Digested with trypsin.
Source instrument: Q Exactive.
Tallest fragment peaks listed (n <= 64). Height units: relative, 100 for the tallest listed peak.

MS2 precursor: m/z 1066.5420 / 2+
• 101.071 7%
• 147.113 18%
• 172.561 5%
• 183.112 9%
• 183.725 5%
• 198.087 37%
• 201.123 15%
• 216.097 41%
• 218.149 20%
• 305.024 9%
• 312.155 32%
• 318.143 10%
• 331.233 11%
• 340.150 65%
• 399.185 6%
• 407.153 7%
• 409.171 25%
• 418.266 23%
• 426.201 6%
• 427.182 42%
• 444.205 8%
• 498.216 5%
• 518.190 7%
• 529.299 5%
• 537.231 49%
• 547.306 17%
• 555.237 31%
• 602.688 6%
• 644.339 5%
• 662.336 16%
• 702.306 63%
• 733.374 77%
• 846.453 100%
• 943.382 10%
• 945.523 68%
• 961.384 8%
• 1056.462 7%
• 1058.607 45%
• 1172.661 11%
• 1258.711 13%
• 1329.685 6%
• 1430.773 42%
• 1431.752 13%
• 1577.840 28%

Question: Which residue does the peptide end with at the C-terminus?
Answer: K = lysine.

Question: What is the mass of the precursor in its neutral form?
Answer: It comes to 2131.069 Da, via (m/z − 1.00728) × 2.

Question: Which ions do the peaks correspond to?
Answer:
147.11: y1 +K
218.15: y2 +A
331.23: y3 +L
418.27: y4 +S
547.31: y5 +E
662.34: y6 +D
733.37: y7 +A
846.45: y8 +I
945.52: y9 +V
1058.61: y10 +L
1258.71: y12 +SL
1430.77: y14 +GD
1577.84: y15 +F
340.15: b3 +(pyro)-QDL
427.18: b4 +S
555.24: b5 +Q
702.31: b6 +F
961.38: b9 +GDS
201.12: y2-NH3
529.30: y5-H2O
409.17: b4-H2O
537.23: b5-H2O
943.38: b9-H2O
1056.46: b10-H2O
312.16: a3
399.19: a4
198.09: internal SQ-H2O
216.10: internal SQ
407.15: internal FGDS
444.21: internal DLSQ
101.07: imm(Q)

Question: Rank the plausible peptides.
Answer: (pyro)-QDLSQFGDSLLVIADESLAK
Conf.: firm
Also possible: -

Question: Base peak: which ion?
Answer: That peak, m/z 846.453, is y8: the last 8 residues (IADESLAK), charge 1+.

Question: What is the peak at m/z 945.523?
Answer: The peak at m/z 945.523 belongs to y9, i.e. the last 9 residues (VIADESLAK), charge 1+.

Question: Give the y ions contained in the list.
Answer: y1, y2, y3, y4, y5, y6, y7, y8, y9, y10, y12, y14 and y15.